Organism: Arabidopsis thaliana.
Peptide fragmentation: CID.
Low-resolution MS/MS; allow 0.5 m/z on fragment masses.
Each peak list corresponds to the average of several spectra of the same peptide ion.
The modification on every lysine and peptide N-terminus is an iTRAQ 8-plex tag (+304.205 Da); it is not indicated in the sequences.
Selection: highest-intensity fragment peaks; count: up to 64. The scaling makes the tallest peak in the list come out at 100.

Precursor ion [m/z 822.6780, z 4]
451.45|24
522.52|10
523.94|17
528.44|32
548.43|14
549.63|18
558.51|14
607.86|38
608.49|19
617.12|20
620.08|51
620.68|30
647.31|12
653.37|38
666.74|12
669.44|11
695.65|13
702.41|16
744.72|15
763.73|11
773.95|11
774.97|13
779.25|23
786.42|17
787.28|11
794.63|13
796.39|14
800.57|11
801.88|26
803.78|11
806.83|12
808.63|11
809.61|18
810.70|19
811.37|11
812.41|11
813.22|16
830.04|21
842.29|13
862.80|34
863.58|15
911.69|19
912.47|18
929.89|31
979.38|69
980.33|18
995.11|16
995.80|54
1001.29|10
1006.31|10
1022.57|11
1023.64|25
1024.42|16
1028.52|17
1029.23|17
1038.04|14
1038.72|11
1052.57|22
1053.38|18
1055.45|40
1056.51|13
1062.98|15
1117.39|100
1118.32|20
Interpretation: AYHEQLSVPEITNAVFEPASM[Oxidation]MAK (tentative); else AYHEQLSVPEITNAVFEPASMM[Oxidation]AK (doubtful)
Same sequence; the site is what is uncertain.
Matched peaks for the first candidate: [(451.45, "y1"), (522.52, "y2"), (653.37, "y3"), (800.57, "y4"), (1055.45, "y7"), (528.44, "y7++"), (808.63, "y12++"), (523.94, "b6++"), (786.42, "b11++"), (929.89, "b14++"), (979.38, "b15++"), (1052.57, "b16++"), (1117.39, "b17++"), (1028.52, "y16++ or b6-H2O"), (1056.51, "y7 M+1")]